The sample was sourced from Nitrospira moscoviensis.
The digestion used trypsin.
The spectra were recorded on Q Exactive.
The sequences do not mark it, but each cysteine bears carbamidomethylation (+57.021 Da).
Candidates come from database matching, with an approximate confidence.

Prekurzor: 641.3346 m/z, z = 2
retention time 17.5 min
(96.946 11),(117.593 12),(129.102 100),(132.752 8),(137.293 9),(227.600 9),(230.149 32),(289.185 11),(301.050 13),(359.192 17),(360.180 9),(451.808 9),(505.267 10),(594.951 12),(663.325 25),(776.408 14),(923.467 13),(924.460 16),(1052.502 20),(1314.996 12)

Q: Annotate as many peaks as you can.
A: y3 +AAK 289.185, y5 +SE 505.267, y7 +TG 663.325, y8 +I 776.408, y9 +F 923.467, b2 +TK 230.149, b3 +E 359.192, y1-18 129.102

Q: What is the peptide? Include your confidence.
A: TKEFITGSEAAK (very high)

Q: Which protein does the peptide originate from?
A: Pyruvate:ferredoxin oxidoreductase alpha subunit (forA, A0A0K2G835), residues 51 to 62.

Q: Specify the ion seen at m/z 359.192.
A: m/z 359.192 represents b3, namely the first 3 residues (TKE), charge 1+.